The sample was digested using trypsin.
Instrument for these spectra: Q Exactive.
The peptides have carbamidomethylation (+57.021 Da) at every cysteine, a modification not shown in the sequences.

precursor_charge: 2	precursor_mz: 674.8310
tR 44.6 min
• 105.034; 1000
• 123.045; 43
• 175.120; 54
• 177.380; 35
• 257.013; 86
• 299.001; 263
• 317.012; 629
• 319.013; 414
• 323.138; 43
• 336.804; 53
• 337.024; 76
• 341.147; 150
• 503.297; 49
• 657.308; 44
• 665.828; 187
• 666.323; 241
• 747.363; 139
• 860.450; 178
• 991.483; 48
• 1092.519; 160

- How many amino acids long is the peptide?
  It contains 11 residues.

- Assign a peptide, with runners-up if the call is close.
  QQTMLEDEAKR (prob. 0.99)

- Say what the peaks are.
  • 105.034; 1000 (none)
• 123.045; 43 (none)
• 175.120; 54 (y1)
• 177.380; 35 (none)
• 257.013; 86 (none)
• 299.001; 263 (none)
• 317.012; 629 (none)
• 319.013; 414 (none)
• 323.138; 43 (none)
• 336.804; 53 (none)
• 337.024; 76 (none)
• 341.147; 150 (b3-NH3)
• 503.297; 49 (y4)
• 657.308; 44 (none)
• 665.828; 187 (precursor-H2O++)
• 666.323; 241 (precursor-NH3++)
• 747.363; 139 (y6)
• 860.450; 178 (y7)
• 991.483; 48 (y8)
• 1092.519; 160 (y9)

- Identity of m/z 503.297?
  m/z: 503.297 | Ion: y4 | Description: the last 4 residues (EAKR), charge 1+

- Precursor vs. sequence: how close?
  The expected m/z is 674.8299, making the error +1.6 ppm.

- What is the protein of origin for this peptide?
  Uncharacterized protein (Tc00.1047053510357.80, Q4DBV6, Trypanosoma cruzi), residues 64 to 74 (not unique: other genes encoding it, 1).

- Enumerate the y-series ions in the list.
  y1, y4, y6, y7, y8 and y9.